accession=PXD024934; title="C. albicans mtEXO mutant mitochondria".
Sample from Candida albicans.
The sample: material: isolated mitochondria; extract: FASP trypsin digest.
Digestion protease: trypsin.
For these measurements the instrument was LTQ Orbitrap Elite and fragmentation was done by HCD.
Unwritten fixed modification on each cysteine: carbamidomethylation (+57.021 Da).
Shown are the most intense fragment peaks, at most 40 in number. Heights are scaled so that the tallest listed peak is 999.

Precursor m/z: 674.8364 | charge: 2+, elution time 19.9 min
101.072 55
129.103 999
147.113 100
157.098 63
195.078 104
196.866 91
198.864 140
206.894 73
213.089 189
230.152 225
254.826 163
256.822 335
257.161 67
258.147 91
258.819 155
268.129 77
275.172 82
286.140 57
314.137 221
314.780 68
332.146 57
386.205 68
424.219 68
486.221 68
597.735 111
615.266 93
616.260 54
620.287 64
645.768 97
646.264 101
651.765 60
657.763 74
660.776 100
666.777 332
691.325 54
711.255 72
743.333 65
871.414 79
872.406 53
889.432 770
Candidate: [+42.0106]-STTKPTATDEQK
Probability: 99%
Elemental formula: C55H93N15O24
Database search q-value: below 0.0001
Taxon: Candida albicans
Residues whose order the peaks leave open: S1-T3, P5-T6, T8-E10
Peak identities: 129.103 y(1)-H2O; 889.432 y(8); 314.137 b(3)-H2O; 213.089 b(2)-H2O; 147.113 y(1); 615.266 internal-PTATDE; 258.147 y(2)-NH3; 275.172 y(2); 871.414 y(8)-H2O; 386.205 y(3)-H2O; 486.221 internal-PTATD; 257.161 y(2)-H2O; 620.287 y(5); 332.146 b(3); 101.072 imm(Q); 691.325 y(6); 872.406 y(8)-NH3